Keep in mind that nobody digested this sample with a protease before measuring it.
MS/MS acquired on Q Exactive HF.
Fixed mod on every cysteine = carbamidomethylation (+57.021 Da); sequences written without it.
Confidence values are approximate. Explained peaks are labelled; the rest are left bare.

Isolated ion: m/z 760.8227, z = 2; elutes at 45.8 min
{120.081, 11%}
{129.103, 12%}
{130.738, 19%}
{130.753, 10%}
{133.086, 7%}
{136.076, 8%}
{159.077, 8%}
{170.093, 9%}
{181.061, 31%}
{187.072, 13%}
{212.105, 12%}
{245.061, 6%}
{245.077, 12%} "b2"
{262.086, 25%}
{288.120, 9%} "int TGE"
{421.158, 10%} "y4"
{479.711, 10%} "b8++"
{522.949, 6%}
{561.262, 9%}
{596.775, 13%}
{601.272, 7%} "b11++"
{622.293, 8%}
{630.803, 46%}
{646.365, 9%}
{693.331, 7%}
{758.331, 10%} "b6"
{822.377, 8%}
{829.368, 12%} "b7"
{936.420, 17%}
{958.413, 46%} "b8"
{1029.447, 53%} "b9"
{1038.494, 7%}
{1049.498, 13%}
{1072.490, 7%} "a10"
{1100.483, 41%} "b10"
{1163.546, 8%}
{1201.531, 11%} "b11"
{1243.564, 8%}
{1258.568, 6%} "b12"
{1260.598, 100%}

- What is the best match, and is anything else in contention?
  (ac)-SDEREVAEAATGED (high)

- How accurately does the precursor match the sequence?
  Theoretical m/z = 760.8210, thus error = +2.2 ppm.

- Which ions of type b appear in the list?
  b2, b6, b7, b8, b9, b10, b11 and b12.

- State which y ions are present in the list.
  y4.

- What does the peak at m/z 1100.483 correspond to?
  mz=1100.483; ion=b10; description=the first 10 residues (SDEREVAEAA), charge 1+